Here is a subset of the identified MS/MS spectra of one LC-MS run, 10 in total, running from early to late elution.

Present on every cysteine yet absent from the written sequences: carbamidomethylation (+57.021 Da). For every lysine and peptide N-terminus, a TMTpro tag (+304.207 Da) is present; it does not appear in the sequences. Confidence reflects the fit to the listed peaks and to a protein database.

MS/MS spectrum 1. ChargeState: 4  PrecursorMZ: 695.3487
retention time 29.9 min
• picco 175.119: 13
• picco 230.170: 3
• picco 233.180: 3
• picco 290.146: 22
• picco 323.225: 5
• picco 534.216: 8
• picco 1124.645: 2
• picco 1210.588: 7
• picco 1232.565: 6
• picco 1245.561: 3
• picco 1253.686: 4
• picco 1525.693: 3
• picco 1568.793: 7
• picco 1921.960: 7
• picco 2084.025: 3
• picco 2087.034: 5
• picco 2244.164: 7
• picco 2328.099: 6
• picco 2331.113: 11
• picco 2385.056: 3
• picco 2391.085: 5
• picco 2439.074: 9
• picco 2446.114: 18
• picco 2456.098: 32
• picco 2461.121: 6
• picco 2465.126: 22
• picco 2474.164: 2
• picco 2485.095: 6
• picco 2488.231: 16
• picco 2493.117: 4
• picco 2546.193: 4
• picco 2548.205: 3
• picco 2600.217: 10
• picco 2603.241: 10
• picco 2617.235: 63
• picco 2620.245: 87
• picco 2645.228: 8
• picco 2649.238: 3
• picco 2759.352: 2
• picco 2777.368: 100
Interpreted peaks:
175.119	y1 +R
290.146	y2 +D
534.216	y4 +ED
1210.588	y7 +KED
1525.693	y10 +AED
1124.645	b4
1253.686	b5 +E
1568.793	b8 +AED
Likeliest peptide: KEEEEAEDKEDEDDR 0.90
Modifications: only the fixed ones
Monoisotopic mass: 2777.3661 Da
Share of listed intensity explained: 12%
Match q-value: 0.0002
Taxon: Rattus norvegicus
Neutral mass: 2777.366 Da

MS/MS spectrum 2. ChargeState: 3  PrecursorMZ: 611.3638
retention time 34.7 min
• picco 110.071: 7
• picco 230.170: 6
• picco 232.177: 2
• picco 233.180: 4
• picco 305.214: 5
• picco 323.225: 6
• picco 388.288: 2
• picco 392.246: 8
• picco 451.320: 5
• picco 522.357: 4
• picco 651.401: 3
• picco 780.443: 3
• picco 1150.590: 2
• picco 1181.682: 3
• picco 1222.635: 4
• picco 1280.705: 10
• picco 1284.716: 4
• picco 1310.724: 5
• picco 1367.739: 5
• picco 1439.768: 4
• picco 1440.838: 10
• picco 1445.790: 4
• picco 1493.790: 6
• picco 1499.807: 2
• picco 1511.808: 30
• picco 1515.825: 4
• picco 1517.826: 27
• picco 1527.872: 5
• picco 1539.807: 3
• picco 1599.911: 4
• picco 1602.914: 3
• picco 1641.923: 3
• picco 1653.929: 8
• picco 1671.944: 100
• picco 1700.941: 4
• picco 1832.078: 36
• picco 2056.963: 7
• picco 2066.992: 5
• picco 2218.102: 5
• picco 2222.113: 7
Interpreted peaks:
451.320	y1 +K
522.357	y2 +A
651.401	y3 +E
780.443	y4 +E
1440.838	y7 +PMK
392.246	b1 +S
1181.682	b5
1310.724	b6 +E
1832.078	parent
305.214	whole tag
Likeliest peptide: SPMKEEAK 0.90
Modifications: only the fixed ones
Monoisotopic mass: 1831.0695 Da
Share of listed intensity explained: 22%
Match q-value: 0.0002
Taxon: Rattus norvegicus
Neutral mass: 1831.070 Da

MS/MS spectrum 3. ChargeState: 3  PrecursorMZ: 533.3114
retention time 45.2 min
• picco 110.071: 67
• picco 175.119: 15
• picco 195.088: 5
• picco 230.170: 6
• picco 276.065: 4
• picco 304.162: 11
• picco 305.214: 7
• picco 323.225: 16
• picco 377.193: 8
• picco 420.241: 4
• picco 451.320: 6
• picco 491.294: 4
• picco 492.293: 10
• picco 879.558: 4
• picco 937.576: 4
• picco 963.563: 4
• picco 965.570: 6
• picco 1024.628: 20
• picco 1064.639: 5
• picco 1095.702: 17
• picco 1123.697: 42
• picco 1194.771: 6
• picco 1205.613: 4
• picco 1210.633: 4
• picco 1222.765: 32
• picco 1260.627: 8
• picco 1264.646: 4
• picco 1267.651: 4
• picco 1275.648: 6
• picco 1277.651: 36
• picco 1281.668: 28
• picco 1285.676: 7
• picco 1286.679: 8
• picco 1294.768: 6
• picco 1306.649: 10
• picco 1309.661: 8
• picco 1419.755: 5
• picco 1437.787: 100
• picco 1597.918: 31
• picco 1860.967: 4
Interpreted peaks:
175.119	y1 +R
304.162	y2 +E
491.294	b1 +W
1294.768	b5
1597.918	parent
305.214	whole tag
Likeliest peptide: WLEKEER 0.90
Modifications: only the fixed ones
Monoisotopic mass: 1596.9121 Da
Share of listed intensity explained: 13%
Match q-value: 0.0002
Taxon: Rattus norvegicus
Neutral mass: 1596.912 Da

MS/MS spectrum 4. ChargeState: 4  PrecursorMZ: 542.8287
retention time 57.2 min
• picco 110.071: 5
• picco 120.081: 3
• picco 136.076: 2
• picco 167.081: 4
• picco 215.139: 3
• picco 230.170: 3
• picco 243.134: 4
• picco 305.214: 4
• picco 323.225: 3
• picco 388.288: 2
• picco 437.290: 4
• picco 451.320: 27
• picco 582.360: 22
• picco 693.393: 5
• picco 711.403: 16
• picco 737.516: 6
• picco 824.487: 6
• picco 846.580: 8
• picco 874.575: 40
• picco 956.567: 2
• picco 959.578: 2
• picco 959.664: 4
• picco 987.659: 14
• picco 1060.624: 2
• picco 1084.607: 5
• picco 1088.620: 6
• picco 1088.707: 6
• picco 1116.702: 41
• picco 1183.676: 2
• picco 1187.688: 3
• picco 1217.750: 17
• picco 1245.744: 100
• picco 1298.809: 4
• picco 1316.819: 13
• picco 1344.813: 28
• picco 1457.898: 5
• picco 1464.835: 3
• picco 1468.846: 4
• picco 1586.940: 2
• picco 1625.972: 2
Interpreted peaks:
451.320	y1 +K
582.360	y2 +M
711.403	y3 +E
824.487	y4 +L
737.516	b1 +K
874.575	b2 +H
987.659	b3 +L
1116.702	b4 +E
1245.744	b5 +E
1344.813	b6 +V
1457.898	b7 +L
1586.940	b8 +E
693.393	y3-H2O
846.580	a2
959.664	a3
1088.707	a4
1217.750	a5
1316.819	a6
215.139	int. LE-CO
243.134	int. LE
110.071	immonium H
305.214	whole tag
Likeliest peptide: KHLEEVLEMK 0.99
Modifications: only the fixed ones
Monoisotopic mass: 2167.2856 Da
Share of listed intensity explained: 87%
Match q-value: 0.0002
Taxon: Rattus norvegicus
Neutral mass: 2167.286 Da

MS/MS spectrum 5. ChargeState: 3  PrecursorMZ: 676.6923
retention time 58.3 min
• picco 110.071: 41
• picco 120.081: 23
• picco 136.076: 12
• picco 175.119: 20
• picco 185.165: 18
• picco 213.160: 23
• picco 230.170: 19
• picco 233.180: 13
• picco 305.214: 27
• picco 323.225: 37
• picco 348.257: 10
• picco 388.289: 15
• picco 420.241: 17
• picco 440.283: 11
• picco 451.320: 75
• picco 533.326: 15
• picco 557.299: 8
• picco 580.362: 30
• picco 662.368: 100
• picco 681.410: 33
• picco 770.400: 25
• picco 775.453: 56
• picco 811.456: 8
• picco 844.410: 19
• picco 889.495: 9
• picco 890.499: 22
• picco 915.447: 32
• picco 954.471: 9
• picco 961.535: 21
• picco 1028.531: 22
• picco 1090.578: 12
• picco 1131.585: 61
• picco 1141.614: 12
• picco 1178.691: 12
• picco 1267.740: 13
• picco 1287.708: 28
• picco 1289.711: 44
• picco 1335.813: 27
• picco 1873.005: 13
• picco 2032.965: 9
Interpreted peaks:
451.320	y1 +K
580.362	y2 +E
681.410	y3 +T
420.241	b1 +D
533.326	b2 +L
662.368	b3 +E
775.453	b4 +I
889.495	b5 +N
305.214	whole tag
Likeliest peptide: DLEINAEEETEK 0.99
Modifications: only the fixed ones
Monoisotopic mass: 2027.0556 Da
Share of listed intensity explained: 36%
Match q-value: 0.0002
Taxon: Rattus norvegicus
Neutral mass: 2027.055 Da

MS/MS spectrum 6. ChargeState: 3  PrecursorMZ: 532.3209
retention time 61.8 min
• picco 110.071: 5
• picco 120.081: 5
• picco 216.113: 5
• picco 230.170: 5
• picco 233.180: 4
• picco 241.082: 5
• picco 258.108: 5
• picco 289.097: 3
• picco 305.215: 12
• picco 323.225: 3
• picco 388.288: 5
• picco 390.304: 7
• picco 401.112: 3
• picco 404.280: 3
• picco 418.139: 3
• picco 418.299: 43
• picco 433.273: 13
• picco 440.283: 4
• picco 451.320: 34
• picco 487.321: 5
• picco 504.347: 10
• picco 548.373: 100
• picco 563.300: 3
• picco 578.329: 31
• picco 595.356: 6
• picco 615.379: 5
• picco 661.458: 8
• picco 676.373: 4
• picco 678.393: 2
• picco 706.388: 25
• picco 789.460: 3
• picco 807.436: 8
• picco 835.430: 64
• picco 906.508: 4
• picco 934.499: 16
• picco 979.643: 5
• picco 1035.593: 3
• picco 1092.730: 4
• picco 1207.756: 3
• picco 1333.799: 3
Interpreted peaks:
451.320	y1 +K
548.373	y2 +P
661.458	y3 +L
418.299	b1 +I
578.329	b2 +C
706.388	b3 +Q
835.430	b4 +E
934.499	b5 +V
390.304	a1
678.393	a3
807.436	a4
906.508	a5
258.108	int. QE
289.097	int. CQ
418.139	int. CQE
305.215	whole tag
Likeliest peptide: ICQEVLPK 0.99
Modifications: only the fixed ones
Monoisotopic mass: 1593.9409 Da
Share of listed intensity explained: 76%
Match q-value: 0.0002
Taxon: Rattus norvegicus
Neutral mass: 1593.941 Da

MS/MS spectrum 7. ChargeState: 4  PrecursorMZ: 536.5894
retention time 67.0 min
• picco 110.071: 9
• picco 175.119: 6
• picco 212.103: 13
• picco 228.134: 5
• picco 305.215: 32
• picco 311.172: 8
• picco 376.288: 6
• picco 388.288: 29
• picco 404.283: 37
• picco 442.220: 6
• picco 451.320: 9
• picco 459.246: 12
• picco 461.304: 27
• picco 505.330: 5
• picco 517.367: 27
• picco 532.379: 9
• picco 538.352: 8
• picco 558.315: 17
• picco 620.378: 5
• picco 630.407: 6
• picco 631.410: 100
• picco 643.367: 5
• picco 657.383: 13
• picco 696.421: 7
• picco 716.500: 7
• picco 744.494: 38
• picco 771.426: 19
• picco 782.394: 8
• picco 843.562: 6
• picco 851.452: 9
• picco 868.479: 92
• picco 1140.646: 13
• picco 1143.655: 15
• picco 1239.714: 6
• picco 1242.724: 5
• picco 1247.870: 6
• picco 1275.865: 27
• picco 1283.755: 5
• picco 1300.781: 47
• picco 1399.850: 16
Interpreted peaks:
175.119	y1 +R
459.246	y3 +HF
558.315	y4 +V
657.383	y5 +V
771.426	y6 +N
868.479	y7 +P
1300.781	y8 +K
1399.850	y9 +V
404.283	b1 +V
517.367	b2 +L
631.410	b3 +N
744.494	b4 +I
843.562	b5 +V
1275.865	b6 +K
442.220	y3-NH3
851.452	y7-NH3
1283.755	y8-NH3
376.288	a1
716.500	a4
1247.870	a6
212.103	int. PN
228.134	int. LN
311.172	int. PNV
532.379	int. VK
110.071	immonium H
305.215	whole tag
Likeliest peptide: VLNIVKPNVVHFR 0.99
Modifications: only the fixed ones
Monoisotopic mass: 2142.3287 Da
Share of listed intensity explained: 79%
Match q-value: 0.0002
Taxon: Rattus norvegicus
Neutral mass: 2142.328 Da

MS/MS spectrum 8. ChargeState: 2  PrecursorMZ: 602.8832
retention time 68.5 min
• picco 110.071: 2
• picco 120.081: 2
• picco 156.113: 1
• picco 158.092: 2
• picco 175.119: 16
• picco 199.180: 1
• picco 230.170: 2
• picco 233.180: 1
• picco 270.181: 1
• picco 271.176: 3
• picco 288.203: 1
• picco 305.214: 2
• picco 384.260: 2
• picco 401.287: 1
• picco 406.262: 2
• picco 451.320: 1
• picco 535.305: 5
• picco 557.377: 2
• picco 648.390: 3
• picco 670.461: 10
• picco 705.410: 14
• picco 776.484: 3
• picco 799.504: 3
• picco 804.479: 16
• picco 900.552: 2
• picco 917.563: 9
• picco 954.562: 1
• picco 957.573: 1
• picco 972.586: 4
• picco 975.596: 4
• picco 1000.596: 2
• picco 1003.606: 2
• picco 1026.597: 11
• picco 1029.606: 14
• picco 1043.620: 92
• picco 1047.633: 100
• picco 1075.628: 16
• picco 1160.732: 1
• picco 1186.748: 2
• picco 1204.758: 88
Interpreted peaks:
175.119	y1 +R
288.203	y2 +L
401.287	y3 +L
557.377	y5 +GV
670.461	y6 +I
799.504	y7 +E
406.262	b1 +T
535.305	b2 +E
648.390	b3 +I
705.410	b4 +G
804.479	b5 +V
917.563	b6 +L
158.092	y1-NH3
271.176	y2-NH3
384.260	y3-NH3
776.484	a5
1204.758	parent
270.181	int. IGV
305.214	whole tag
Likeliest peptide: TEIGVLLR 0.99
Modifications: only the fixed ones
Monoisotopic mass: 1203.7512 Da
Share of listed intensity explained: 41%
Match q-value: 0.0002
Taxon: Rattus norvegicus
Neutral mass: 1203.752 Da

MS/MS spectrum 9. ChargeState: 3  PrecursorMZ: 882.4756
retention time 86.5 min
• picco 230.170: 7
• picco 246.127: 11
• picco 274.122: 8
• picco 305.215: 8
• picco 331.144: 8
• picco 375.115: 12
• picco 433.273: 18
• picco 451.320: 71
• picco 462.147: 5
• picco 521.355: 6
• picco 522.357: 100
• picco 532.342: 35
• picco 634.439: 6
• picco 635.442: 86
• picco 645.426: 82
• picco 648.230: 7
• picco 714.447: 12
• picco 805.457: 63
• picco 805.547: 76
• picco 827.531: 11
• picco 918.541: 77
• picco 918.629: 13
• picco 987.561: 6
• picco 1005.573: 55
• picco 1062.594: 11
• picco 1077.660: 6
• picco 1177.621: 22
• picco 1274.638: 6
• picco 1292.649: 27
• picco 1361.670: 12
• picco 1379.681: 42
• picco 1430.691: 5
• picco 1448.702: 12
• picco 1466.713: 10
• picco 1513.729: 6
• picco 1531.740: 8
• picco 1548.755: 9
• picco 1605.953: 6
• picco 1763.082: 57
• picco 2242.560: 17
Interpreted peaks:
451.320	y1 +K
522.357	y2 +A
635.442	y3 +L
805.547	y5 +GI
918.629	y6 +I
433.273	b1 +Q
532.342	b2 +V
645.426	b3 +I
805.457	b4 +C
918.541	b5 +L
1005.573	b6 +S
1062.594	b7 +G
1177.621	b8 +D
1292.649	b9 +D
1379.681	b10 +S
1466.713	b11 +S
987.561	b6-H2O
1274.638	b9-H2O
1361.670	b10-H2O
1448.702	b11-H2O
246.127	int. IC-CO
274.122	int. IC
331.144	int. CIG
375.115	int. SGDD
305.215	whole tag
Likeliest peptide: QVICLSGDDSSTCIGILAK 0.99
Modifications: only the fixed ones
Monoisotopic mass: 2644.4061 Da
Share of listed intensity explained: 84%
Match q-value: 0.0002
Taxon: Rattus norvegicus
Neutral mass: 2644.405 Da

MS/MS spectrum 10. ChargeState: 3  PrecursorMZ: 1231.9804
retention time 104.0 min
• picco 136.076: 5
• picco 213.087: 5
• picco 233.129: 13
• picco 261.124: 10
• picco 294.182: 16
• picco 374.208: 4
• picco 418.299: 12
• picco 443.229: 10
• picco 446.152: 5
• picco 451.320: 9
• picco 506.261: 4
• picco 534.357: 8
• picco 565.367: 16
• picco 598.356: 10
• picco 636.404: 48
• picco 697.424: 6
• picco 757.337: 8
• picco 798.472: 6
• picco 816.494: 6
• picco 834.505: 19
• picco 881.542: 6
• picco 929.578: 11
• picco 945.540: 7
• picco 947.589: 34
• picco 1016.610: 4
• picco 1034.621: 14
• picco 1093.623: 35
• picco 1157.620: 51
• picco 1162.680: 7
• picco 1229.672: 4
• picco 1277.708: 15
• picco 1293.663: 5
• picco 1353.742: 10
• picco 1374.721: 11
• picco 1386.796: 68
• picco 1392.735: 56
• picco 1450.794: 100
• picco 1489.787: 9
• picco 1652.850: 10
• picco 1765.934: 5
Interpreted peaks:
451.320	y1 +K
598.356	y2 +M(ox)
697.424	y3 +V
798.472	y4 +T
945.540	y5 +F
1157.620	y7 +PD
1353.742	y9 +PV
1450.794	y10 +P
418.299	b1 +L
565.367	b2 +F
636.404	b3 +A
834.505	b5 +PT
947.589	b6 +L
1034.621	b7 +S
1162.680	b8 +Q
1277.708	b9 +D
1392.735	b10 +D
1489.787	b11 +P
1652.850	b12 +Y
1765.934	b13 +L
534.357	y2-CH4SO
881.542	y5-CH4SO
1093.623	y7-CH4SO
1386.796	y10-CH4SO
816.494	b5-H2O
929.578	b6-H2O
1016.610	b7-H2O
1374.721	b10-H2O
213.087	int. DP
233.129	int. PY-CO
261.124	int. PY
294.182	int. PPV
374.208	int. PYL
446.152	int. SQDD
506.261	int. PPVPD
136.076	immonium Y
Likeliest peptide: LFAPTLSQDDPYLSIYDPPVPDFTVM(ox)K 0.99
Modifications: oxidation on M26
Monoisotopic mass: 3692.9185 Da
Share of listed intensity explained: 96%
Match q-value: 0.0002
Taxon: Rattus norvegicus
Neutral mass: 3692.919 Da

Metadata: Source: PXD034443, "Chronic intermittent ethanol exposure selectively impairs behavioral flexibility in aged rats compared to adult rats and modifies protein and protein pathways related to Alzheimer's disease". Organism of origin: Rattus norvegicus. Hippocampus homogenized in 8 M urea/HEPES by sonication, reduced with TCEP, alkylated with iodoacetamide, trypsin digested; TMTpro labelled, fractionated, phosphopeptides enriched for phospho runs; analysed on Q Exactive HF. Experimental condition: material: hippocampus; time: aged (70 weeks old at start); tmt mix: ethanol gavage and water gavage rats; fraction: 7. Peptides were produced with trypsin as the protease. Mass spectrometer used: Q Exactive HF.